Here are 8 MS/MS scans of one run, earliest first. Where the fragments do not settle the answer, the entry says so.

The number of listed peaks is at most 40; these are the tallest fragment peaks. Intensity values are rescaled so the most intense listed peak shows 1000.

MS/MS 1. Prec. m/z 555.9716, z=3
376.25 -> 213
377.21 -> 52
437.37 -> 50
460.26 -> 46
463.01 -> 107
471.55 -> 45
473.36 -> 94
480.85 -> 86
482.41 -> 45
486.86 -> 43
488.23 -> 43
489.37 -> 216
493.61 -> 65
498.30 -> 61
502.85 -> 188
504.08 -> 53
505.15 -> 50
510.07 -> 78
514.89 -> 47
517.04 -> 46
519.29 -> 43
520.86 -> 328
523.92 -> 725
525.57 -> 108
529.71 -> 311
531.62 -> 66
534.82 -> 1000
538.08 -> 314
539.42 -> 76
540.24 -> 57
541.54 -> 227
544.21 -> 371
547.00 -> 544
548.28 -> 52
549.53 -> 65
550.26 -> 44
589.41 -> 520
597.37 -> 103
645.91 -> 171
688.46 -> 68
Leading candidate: [+229.1629]-NC[+57.0215]QASTSQALK[+229.1629] - fairly high, 90%
PTMs: a TMT 6/10/11-plex tag on the N-terminus, carbamidomethylation on C2 and a TMT 6/10/11-plex tag on K11; Chemical formula: C63[13C]8H122N18[15N]2O23S; Cleavages seen: 4 of 10; Protein: Helicase ARIP4 (RAD54L2, Q9Y4B4); Location: 470-480; Precursor neutral mass: 1664.893 Da
Identified fragments:
589.41	b9^2+
489.37	y2
376.25	y1
645.91	b10^2+
473.36	y7-H2O^2+
480.85	b7-H2O^2+
688.46	y4
377.21	y1 13C
482.41	y7^2+

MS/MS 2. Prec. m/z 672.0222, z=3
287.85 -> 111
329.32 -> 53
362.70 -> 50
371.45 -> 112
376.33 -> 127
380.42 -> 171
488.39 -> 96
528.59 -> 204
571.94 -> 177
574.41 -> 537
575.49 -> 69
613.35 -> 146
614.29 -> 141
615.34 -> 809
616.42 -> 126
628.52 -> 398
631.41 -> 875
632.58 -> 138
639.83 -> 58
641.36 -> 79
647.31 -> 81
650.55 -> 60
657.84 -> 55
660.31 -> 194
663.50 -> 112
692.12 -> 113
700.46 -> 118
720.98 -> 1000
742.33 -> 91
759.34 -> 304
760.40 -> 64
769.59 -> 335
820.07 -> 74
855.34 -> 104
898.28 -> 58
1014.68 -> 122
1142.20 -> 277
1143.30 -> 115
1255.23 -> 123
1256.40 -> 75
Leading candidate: [+229.1629]-GEAGAPGEEDIQGPTK[+229.1629] - high, 99%
PTMs: a TMT 6/10/11-plex tag on the N-terminus and a TMT 6/10/11-plex tag on K16; Chemical formula: C80[13C]8H142N20[15N]2O31; Cleavages seen: 7 of 15; Protein: Secretogranin-1 (CHGB, P05060); Location: 102-117; Precursor neutral mass: 2013.045 Da
Identified fragments:
720.98	b13^2+
631.41	y4
615.34	b5
574.41	y3
628.52	b11^2+
769.59	b14^2+ or b7
759.34	y5
571.94	b10^2+
380.42	y5^2+
613.35	y4-H2O
632.58	y4 13C
376.33	y1
616.42	b5 13C
700.46	y11^2+
287.85	y3^2+
855.34	y15-H2O^2+ or y6-NH3
742.33	y5-NH3
820.07	b15^2+
575.49	y3 13C
898.28	b8

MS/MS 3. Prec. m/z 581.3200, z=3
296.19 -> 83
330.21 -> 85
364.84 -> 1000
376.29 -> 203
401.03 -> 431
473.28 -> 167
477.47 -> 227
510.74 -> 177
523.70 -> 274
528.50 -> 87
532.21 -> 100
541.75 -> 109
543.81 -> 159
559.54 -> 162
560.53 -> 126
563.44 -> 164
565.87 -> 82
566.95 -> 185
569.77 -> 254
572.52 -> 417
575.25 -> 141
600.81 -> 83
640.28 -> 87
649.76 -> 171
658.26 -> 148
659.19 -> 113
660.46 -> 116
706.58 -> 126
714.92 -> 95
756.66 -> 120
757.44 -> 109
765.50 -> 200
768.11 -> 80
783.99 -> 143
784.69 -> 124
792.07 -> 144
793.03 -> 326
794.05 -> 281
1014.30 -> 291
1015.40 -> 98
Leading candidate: [+42.0106]-AVTLDK[+229.1629]DAYYRR - high, 99%
PTMs: acetylation on the N-terminus and a TMT 6/10/11-plex tag on K6; Chemical formula: C75[13C]4H125N20[15N]O23; Cleavages seen: 6 of 11; Protein: FACT complex subunit SPT16 (SUPT16H, Q9Y5B9); Location: 2-13; Precursor neutral mass: 1740.938 Da
Identified fragments:
364.84	y5^2+
401.03	y7^3+
765.50	y10^2+
510.74	y10^3+
543.81	b8^2+ or y11^3+
658.26	y8^2+
784.69	b11^2+
714.92	y9^2+
640.28	y4-NH3
296.19	b3-H2O
600.81	y7^2+

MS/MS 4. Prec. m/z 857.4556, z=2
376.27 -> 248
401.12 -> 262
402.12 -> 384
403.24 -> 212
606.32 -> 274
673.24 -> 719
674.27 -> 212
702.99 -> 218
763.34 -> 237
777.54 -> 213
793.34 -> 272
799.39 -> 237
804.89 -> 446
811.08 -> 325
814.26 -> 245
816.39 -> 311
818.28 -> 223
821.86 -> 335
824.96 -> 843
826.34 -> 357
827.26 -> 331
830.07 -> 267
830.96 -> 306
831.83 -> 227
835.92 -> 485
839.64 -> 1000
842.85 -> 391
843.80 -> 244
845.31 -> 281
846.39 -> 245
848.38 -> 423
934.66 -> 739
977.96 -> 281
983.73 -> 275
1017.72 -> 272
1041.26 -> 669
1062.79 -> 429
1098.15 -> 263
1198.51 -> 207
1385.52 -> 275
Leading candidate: [+229.1629]-VAGEGLAVDYTFSR - low, 60% or something else - low, 40%
Precursor neutral mass: 1712.897 Da
Identified fragments:
673.24	y5
1041.26	b9
848.38	prec-H2O^2+
1385.52	y13
799.39	a7
674.27	y5 13C

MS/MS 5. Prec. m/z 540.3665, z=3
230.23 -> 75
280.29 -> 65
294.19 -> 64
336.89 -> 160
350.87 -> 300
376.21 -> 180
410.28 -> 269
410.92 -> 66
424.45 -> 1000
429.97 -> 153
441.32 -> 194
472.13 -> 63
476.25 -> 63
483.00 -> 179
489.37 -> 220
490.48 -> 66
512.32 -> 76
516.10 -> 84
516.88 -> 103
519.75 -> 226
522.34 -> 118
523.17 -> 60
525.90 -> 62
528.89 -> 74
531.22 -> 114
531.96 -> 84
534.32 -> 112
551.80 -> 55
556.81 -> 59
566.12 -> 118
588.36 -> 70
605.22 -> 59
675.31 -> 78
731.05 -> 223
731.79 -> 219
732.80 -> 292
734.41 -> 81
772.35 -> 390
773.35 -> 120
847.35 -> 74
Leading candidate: [+229.1629]-K[+229.1629]IFPSVIK[+229.1629] - high, 99%
PTMs: a TMT 6/10/11-plex tag on the N-terminus, a TMT 6/10/11-plex tag on K1 and a TMT 6/10/11-plex tag on K8; Chemical formula: C70[13C]12H138N13[15N]3O16; Cleavages seen: 7 of 7; Protein: E3 ubiquitin-protein ligase UBR1 (UBR1, Q8IWV7); Location: 192-199; Precursor neutral mass: 1618.078 Da
Identified fragments:
424.45	b3^2+
772.35	y5
350.87	b2^2+
489.37	y2
376.21	y1
773.35	y5 13C
566.12	b6^2+
534.32	prec-H2O^3+
516.10	b5^2+
675.31	y4
847.35	b3
588.36	y3
490.48	y2 13C
294.19	b1^2+
556.81	b6-H2O^2+

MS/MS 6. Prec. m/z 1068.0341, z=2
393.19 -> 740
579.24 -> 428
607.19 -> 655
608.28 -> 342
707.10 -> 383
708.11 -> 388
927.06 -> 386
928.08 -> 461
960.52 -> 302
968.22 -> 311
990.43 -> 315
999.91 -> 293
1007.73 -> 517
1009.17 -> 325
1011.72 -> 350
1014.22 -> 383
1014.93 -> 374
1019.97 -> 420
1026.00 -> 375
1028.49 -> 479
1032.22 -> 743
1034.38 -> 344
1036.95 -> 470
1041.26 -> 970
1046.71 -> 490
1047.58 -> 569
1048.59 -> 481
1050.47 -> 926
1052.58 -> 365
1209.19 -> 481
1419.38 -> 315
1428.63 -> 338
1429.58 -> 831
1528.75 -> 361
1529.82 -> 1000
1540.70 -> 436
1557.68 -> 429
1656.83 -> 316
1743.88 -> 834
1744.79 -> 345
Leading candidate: [+229.1629]-SYVQGYSLSQADVDAFR - fairly high, 90%
PTMs: a TMT 6/10/11-plex tag on the N-terminus; Chemical formula: C92[13C]4H144N23[15N]O31; Cleavages seen: 6 of 16; Protein: Isoform 3 of Cysteine--tRNA ligase, cytoplasmic (CARS1, P49589-3); Location: 36-52; Precursor neutral mass: 2134.054 Da
Identified fragments:
393.19	y3
607.19	y5
579.24	b3
927.06	b6
707.10	b4
1014.22	b7
1528.75	b12
608.28	y5 13C
1428.63	y13

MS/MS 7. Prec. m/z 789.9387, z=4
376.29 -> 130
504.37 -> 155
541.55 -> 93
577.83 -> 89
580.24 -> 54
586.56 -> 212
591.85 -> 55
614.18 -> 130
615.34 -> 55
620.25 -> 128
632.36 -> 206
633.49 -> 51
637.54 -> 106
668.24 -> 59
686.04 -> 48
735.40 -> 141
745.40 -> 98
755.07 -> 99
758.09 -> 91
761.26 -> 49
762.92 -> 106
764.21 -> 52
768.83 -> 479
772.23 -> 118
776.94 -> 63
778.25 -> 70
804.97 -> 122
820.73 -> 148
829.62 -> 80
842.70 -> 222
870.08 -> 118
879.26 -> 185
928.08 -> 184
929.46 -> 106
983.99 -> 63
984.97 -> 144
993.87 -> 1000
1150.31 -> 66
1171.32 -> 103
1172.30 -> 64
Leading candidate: [+229.1629]-TPPTANHPVEPVTSVTQPSELLQQK[+229.1629] - high, 99%
PTMs: a TMT 6/10/11-plex tag on the N-terminus and a TMT 6/10/11-plex tag on K25; Chemical formula: C134[13C]8H232N34[15N]2O44; Cleavages seen: 12 of 24; Protein: Protein transport protein Sec24B (SEC24B, O95487); Location: 329-353; Precursor neutral mass: 3155.726 Da
Identified fragments:
993.87	b17^2+
586.56	y8^2+
632.36	y3
879.26	b15^2+
504.37	y2
984.97	b17-NH3^2+ or b17-H2O^2+
735.40	b12^2+
376.29	y1
870.08	b15-H2O^2+
637.54	b10^2+
929.46	b16^2+
745.40	y4
829.62	b14^2+
1150.31	b20^2+
633.49	y3 13C
686.04	b11^2+

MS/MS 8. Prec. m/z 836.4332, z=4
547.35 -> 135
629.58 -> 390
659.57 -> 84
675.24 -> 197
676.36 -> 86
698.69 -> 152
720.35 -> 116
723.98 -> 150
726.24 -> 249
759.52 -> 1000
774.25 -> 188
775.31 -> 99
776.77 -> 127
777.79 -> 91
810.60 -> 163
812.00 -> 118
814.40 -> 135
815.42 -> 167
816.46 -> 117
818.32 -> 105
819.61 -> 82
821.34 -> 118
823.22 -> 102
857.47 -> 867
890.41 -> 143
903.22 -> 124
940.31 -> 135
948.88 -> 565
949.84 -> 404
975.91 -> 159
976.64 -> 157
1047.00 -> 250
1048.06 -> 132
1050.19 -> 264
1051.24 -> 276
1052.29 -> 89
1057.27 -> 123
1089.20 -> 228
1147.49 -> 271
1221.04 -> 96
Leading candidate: [+229.1629]-VK[+229.1629]DINDNPPTC[+57.0215]PSPVTVFEVQENER - fairly high, 90%
PTMs: a TMT 6/10/11-plex tag on the N-terminus, a TMT 6/10/11-plex tag on K2 and carbamidomethylation on C11; Chemical formula: C139[13C]8H234N36[15N]2O48S; Cleavages seen: 9 of 24; Protein: Cadherin-17 (CDH17, Q12864); Location: 330-354; Precursor neutral mass: 3341.704 Da
Identified fragments:
948.88	b13^2+
629.58	b7^2+
1147.49	b17^2+
1047.00	b15^2+
675.24	y5
774.25	y6
723.98	y12^2+
547.35	y4
776.77	b10^2+
903.22	y7
775.31	y6 13C
1221.04	b18^2+
676.36	y5 13C

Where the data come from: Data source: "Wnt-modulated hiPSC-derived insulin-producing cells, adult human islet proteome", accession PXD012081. Species sampled: Homo sapiens. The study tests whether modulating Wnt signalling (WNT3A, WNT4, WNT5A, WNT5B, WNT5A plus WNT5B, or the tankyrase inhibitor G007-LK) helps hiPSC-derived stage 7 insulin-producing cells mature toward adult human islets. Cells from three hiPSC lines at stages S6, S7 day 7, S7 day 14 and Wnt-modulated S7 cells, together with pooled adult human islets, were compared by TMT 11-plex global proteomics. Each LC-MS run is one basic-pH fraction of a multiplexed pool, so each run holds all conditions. Conditions of this sample: run type: fraction series; material: hiPSC-derived pancreatic endocrine cells and adult pancreatic islets (mixed in TMT pool); extract: basic pH reversed-phase peptide fraction. The peptides result from digestion with trypsin. Note that the data were acquired on Orbitrap Fusion with CID fragmentation. MS2 resolution: low (0.5 m/z tolerance).